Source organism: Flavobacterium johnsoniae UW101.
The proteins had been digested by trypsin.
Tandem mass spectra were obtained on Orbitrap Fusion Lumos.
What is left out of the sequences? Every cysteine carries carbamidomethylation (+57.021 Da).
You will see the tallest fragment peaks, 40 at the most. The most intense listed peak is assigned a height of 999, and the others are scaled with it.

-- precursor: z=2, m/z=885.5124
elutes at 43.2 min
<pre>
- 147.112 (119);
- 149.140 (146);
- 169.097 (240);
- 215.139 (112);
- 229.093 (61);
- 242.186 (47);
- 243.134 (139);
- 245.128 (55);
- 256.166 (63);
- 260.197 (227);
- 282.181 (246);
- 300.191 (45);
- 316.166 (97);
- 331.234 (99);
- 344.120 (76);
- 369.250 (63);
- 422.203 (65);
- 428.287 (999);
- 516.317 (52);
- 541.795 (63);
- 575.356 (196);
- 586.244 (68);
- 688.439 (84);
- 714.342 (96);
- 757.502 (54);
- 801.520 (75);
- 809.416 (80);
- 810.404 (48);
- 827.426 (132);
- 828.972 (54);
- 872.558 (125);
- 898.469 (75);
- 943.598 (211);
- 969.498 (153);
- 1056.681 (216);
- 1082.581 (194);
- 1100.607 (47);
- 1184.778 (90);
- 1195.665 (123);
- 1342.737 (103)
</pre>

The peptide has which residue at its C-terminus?
Lysine, i.e. K.

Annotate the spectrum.
428.287 y4
282.181 PAL internal
169.097 PA internal
260.197 y2
1056.681 y10
943.598 y9
575.356 y5
1082.581 b10
969.498 b9
243.134 b2
827.426 b7
872.558 y8
1195.665 b11
147.112 y1
215.139 a2
1342.737 b12
331.234 y3
316.166 FPA internal
714.342 b6
1184.778 y11
688.439 y6
809.416 b7-H2O
344.120 NND internal
801.520 y7
898.469 b8
586.244 b5
256.166 LAA internal
541.795 b10^2
369.250 LAAL internal
229.093 NN internal
245.128 FP internal
828.972 y15^2
810.404 b7-NH3
242.186 y2-H2O

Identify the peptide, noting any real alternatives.
IENNDKLAALLFPALK
Probability correct: 99%

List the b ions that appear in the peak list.
b2, b5, b6, b7, b8, b9, b10, b11 and b12.